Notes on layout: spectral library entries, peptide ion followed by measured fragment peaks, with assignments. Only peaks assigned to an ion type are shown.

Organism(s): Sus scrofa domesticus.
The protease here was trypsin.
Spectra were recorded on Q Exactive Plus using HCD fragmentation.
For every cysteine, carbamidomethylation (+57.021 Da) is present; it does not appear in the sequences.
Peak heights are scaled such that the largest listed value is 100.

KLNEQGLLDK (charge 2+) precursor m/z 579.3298
<peaks>
1029.556 34 <y_9>
1011.541 12 <b_9>
916.472 45 <y_8>
896.520 9 <b_8>
879.487 5 <b_8-NH3>
802.427 9 <y_7>
783.433 14 <b_7>
766.407 5 <b_7-NH3>
673.387 4 <y_6>
656.363 5 <y_6-NH3>
570.819 5 <p-NH3^2>
570.327 6 <p-H2O^2>
545.328 11 <y_5>
488.306 4 <y_4>
485.271 4 <b_4>
375.224 11 <y_3>
262.139 28 <y_2>
244.129 5 <y_2-H2O>
242.186 6 <b_2>
147.113 39 <y_1>
130.086 18 <y_1-NH3>
129.102 100 <y_1-H2O>
101.108 7 <a_1>
101.071 5 <immonium Q>
</peaks>
Confidence: confident, 99%

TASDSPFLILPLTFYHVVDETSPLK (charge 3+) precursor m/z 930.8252
<peaks>
1858.992 15 <y_16>
1745.908 75 <y_15>
1535.769 13 <y_13>
1434.723 13 <y_12>
1287.655 20 <y_11>
1165.144 16 <y_20^2>
1124.592 26 <y_10>
1116.617 6 <y_19^2>
1043.082 17 <y_18^2>
986.541 29 <y_17^2>
888.465 23 <y_8>
873.457 100 <y_15^2>
864.450 6 <y_15-H2O^2>
819.386 9 <b_8>
801.377 7 <b_8-H2O>
789.396 10 <y_7>
768.388 6 <y_13^2>
759.379 6 <y_13-H2O^2>
674.370 13 <y_6>
584.380 27 <int(PFLIL)>
562.798 6 <y_10^2>
545.326 6 <y_5>
471.296 51 <int(PFLI)>
462.182 15 <b_5>
445.244 13 <int(SPFL)>
444.280 7 <y_4>
444.172 20 <b_5-H2O>
375.150 10 <b_4>
374.244 8 <int(FLI)>
358.212 63 <int(PFL)>
357.249 26 <y_3>
357.140 11 <b_4-H2O>
332.160 8 <int(SPF)>
312.191 7 <int(PLT)>
290.097 24 <int(SDS)>
272.087 11 <int(SDS-H2O)>
261.159 9 <int(FL)>
260.124 10 <b_3>
245.128 36 <int(PF)>
242.113 7 <b_3-H2O>
227.175 12 <int(LI)>
217.133 21 <int(PF-CO)>
215.102 6 <int(VD)>
211.144 12 <int(LP)>
203.066 16 <int(SD)>
199.180 7 <int(LI-CO)>
185.092 6 <int(SP)>
183.149 10 <int(LP-CO)>
173.092 64 <b_2>
147.113 9 <y_1>
145.097 66 <a_2>
129.102 6 <y_1-H2O>
120.081 11 <immonium F>
</peaks>
Confidence: confident, 99%

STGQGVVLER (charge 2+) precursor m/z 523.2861
<peaks>
857.482 74 <y_8>
840.453 12 <y_8-NH3>
800.458 24 <y_7>
783.435 5 <y_7-NH3>
672.403 100 <y_6>
615.381 18 <y_5>
516.313 50 <y_4>
514.276 4 <p-H2O^2>
417.245 26 <y_3>
391.728 10 <y_7-H2O^2>
304.162 11 <y_2>
287.135 7 <y_2-NH3>
228.098 11 <b_3-H2O>
189.087 44 <b_2>
186.087 21 <int(GQ)>
175.119 23 <y_1>
171.077 8 <b_2-H2O>
161.092 43 <a_2>
158.092 4 <y_1-NH3>
157.097 4 <int(GV)>
129.102 26 <int(GV-CO)>
101.071 12 <immonium Q>
</peaks>
Confidence: confident, 99%